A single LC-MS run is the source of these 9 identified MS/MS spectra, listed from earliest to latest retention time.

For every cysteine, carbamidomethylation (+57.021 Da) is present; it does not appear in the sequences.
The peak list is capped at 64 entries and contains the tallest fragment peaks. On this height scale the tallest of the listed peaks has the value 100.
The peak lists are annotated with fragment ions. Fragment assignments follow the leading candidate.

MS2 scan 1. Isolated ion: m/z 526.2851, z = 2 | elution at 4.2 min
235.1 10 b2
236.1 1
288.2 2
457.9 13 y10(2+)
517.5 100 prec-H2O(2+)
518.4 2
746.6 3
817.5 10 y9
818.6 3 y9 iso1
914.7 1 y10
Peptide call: HPAGAVSSGLR - good, 90%
Error: -1.3 ppm
Stretches of unproven order: A3-R11

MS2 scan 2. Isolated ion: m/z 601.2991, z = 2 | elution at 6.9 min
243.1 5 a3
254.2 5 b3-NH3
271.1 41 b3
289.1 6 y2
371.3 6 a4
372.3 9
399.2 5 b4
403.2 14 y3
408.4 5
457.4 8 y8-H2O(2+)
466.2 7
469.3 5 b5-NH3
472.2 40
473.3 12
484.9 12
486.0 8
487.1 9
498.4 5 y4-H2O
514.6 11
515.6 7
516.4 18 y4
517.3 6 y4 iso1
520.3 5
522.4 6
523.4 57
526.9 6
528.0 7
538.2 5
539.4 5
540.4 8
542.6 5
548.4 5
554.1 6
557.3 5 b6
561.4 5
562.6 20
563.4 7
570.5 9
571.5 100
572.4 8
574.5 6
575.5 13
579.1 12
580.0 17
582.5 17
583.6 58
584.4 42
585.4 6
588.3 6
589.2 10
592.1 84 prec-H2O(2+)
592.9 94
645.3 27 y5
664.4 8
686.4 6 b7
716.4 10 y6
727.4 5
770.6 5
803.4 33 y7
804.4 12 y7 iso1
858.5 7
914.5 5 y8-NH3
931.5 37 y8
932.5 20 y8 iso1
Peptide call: NGVQSAELNNR - firm, 99%
Error: -0.9 ppm
Stretches of unproven order: N1-V3, N10-R11

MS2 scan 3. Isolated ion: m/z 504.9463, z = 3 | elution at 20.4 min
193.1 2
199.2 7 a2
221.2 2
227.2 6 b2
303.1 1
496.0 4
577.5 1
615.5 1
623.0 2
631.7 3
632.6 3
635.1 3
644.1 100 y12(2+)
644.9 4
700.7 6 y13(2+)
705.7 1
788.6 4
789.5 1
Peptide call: LLGVKPDASQDEIK - good, 90%
Error: -1.6 ppm
Stretches of unproven order: G3-K14

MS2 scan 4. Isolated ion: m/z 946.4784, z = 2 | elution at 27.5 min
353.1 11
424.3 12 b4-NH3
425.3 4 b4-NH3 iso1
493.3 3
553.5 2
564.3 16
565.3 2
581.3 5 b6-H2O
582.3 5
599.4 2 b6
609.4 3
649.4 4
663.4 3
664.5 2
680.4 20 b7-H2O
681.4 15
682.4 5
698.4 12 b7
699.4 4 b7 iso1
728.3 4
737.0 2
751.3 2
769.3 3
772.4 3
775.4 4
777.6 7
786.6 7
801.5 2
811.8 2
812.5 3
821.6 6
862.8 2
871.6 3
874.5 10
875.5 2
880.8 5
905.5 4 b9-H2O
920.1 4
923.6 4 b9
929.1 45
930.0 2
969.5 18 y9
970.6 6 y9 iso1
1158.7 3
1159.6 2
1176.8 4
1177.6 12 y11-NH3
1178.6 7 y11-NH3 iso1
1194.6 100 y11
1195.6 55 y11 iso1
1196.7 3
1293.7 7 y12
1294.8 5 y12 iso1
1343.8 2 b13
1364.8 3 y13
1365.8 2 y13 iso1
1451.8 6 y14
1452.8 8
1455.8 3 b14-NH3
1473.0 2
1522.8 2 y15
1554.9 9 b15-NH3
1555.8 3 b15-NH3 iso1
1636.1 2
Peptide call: QQLASAVPQPSHVEVSTN - firm, 99%
Error: -0.7 ppm
Stretches of unproven order: Q1-L3, P8-Q9, P10-V13, E14-N18

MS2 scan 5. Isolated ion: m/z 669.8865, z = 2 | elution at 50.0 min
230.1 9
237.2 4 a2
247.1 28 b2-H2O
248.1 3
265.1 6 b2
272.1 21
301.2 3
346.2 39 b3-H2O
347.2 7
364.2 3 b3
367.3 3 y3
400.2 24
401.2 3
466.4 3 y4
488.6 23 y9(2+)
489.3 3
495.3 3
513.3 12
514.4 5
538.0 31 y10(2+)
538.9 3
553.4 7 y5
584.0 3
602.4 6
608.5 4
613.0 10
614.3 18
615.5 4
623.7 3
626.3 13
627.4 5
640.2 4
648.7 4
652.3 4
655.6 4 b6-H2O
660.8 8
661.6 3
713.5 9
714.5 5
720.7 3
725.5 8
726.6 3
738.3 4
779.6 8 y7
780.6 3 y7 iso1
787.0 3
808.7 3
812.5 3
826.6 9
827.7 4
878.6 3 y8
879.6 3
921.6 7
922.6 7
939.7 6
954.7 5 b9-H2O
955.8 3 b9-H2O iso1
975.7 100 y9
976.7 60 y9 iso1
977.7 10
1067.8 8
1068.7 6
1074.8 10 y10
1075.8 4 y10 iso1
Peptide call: YTVPVIISVGYK - firm, 99%
Error: -0.8 ppm
Stretches of unproven order: Y1-T2, G10-K12

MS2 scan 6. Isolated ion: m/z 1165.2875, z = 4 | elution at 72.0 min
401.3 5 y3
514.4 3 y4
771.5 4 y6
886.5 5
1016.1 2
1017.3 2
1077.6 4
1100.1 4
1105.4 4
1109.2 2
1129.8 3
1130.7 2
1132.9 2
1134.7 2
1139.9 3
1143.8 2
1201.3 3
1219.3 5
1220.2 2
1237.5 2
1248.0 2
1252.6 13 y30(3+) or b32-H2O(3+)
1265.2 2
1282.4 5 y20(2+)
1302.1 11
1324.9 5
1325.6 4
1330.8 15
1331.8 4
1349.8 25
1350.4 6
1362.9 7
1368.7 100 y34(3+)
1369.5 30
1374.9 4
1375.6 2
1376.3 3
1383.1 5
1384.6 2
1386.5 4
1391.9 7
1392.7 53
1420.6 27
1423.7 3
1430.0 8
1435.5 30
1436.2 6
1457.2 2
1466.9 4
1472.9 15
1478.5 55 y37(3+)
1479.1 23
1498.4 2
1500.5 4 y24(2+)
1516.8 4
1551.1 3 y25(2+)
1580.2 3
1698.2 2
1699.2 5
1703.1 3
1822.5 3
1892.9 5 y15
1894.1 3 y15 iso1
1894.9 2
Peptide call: LIEEAGGSFTCVYMTHEGLYQELHPEEYPIFMDQELPER - good, 90%
Error: +1.7 ppm
Stretches of unproven order: E3-A5, G6-M14, H16-L19, Y20-H24, P25-D33, Q34-E35, P37-R39

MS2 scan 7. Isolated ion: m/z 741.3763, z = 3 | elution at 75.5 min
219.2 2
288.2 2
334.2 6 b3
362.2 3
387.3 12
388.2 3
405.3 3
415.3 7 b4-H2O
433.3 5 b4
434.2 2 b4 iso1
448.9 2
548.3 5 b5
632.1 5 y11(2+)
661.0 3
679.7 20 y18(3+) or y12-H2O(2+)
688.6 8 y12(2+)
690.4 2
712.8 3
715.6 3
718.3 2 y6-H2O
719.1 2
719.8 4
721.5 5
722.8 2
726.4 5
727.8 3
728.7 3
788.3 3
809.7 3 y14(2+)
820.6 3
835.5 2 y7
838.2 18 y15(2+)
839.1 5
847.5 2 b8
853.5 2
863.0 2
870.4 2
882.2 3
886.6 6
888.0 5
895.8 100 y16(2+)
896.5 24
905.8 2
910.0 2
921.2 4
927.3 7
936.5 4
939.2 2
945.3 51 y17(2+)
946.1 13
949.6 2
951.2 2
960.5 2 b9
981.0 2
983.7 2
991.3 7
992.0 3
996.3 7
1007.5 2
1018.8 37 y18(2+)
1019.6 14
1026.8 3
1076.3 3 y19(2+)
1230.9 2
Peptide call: ADFVDGELLVDNVVFHGTFK - good, 90%
Error: +0.7 ppm
Stretches of unproven order: E7-L8, V10-V13, V14-K20

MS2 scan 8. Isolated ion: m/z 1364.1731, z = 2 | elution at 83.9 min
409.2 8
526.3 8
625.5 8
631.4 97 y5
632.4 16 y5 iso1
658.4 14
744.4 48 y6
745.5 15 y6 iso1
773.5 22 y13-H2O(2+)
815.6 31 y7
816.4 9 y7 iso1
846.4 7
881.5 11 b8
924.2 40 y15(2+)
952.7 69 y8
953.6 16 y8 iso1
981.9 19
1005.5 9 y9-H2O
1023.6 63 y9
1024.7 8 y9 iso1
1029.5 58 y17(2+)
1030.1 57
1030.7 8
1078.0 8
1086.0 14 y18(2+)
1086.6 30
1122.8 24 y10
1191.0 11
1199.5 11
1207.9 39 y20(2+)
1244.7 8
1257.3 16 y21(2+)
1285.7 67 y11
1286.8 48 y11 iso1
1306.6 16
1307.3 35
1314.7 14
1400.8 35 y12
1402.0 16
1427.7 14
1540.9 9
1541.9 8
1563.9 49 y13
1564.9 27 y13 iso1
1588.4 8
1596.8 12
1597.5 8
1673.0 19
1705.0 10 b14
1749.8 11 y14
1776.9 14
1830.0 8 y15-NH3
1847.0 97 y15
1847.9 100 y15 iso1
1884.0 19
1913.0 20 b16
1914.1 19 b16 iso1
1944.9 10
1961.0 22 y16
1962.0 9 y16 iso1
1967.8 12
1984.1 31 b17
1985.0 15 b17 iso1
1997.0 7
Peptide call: DVVNELPNPWYDYVAHALPFPDR - good, 90%
Error: +6.9 ppm
Stretches of unproven order: D1-V2, N4-E5, P19-R23

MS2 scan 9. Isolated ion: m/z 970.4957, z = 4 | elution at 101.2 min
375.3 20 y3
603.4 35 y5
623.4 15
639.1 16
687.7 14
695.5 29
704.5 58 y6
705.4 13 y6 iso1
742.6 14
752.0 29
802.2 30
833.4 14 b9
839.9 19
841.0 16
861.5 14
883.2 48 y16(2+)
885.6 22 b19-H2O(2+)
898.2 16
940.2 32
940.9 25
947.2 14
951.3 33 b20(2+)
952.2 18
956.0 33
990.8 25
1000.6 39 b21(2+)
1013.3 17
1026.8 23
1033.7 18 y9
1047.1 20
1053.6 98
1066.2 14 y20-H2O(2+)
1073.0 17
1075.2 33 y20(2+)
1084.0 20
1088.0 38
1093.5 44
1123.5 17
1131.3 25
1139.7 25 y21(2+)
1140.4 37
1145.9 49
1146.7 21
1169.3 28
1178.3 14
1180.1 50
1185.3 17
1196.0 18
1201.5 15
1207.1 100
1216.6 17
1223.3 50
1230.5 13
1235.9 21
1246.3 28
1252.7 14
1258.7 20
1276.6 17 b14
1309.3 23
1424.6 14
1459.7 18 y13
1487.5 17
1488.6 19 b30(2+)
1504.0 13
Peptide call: CTAGASVDASDVAALLVEGIVDPHAELLAETVTNNISR - good, 90%
Error: +4.4 ppm
Stretches of unproven order: C1-A9, S10-A14, L15-V17, G19-I20, P23-A25, E26-A29, T31-V32, I36-R38

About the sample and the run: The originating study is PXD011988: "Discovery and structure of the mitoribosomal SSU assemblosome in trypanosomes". Sample: Trypanosoma brucei brucei TREU927. Affinity-purified small subunit assembly intermediate of the Trypanosoma brucei mitochondrial ribosome was analysed by LC-MS/MS to inventory mitoribosomal proteins and maturation factors. The inventory supported a cryo-EM structure. No comparison groups are designed. Experimental condition: strain: TREU927; material: affinity-purified mitoribosomal small subunit assembly intermediate. Digestion: trypsin. Source instrument: LTQ Orbitrap Elite. Fragment tolerance: 0.5 m/z.